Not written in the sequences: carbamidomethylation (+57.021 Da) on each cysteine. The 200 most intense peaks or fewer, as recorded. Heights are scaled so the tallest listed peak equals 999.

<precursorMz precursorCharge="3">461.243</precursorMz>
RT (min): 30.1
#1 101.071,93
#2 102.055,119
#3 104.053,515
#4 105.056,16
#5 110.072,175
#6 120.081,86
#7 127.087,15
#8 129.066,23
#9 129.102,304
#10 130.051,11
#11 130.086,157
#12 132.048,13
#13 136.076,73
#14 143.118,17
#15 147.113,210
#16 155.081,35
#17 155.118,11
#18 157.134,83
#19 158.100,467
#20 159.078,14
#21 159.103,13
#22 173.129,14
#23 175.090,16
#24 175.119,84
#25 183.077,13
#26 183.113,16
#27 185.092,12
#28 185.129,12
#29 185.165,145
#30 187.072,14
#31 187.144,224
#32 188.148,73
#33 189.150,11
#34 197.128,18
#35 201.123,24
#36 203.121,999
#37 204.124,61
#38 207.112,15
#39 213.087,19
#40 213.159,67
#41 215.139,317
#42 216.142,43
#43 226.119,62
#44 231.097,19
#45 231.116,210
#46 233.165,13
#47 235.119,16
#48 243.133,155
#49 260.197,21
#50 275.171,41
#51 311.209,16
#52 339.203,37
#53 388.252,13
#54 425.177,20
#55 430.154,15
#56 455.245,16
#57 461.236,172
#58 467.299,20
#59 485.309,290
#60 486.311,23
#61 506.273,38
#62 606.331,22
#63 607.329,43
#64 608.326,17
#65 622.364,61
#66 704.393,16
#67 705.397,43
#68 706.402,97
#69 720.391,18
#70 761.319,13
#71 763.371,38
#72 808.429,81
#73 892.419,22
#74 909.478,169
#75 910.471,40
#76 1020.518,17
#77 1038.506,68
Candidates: {"MVLETGEHPGALK": 0.99}
Formula: C60H100N16O19S; Monoisotopic mass: 1380.7071 Da; Source protein: Pyrroline-5-carboxylate reductase (proC, P0A9L8); Protein positions: 214-226; Protein's organism: Escherichia coli; Measured neutral mass: 1380.707 Da; Residues whose order the peaks leave open: M1-V2, G6-E7, G10-A11
Fragment matches: GA-CO internal (101.071), imm(E) (102.055), imm(M) (104.053), imm(M) M+1 (105.056), imm(H) (110.072), PG-CO internal (127.087), GA internal (129.066), y1-H2O (129.102), y1-NH3 (130.086), y1 (147.113), PG internal (155.081), AL-CO internal (157.134), TG internal (159.078), AL internal (185.129), VL-CO internal (185.165), GE internal (187.072), a2 (203.121), a2 M+1 (204.124), ET-H2O internal (213.087), VL internal (213.159), LE-CO internal (215.139), LE-CO internal M+1 (216.142), PGA internal (226.119), ET internal (231.097), b2 (231.116), HP internal (235.119), LE internal (243.133), y2 (260.197), PGAL internal (339.203), y4 (388.252), TGEH internal (425.177), y9++ (455.245), y5 (485.309), y5 M+1 (486.311), y6 (622.364), y8 (808.429), y9 (909.478), y10-H2O (1020.518), y10 (1038.506)

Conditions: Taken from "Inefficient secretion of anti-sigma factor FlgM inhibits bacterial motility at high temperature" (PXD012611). The origin of the sample is Escherichia coli. Experimental condition: run type: fraction series; material: cells; pool: peptides of all growth temperatures (37°C and 42°C); extract: high pH reversed-phase peptide fraction. The peptides result from digestion with trypsin. Instrument for these spectra: Q Exactive.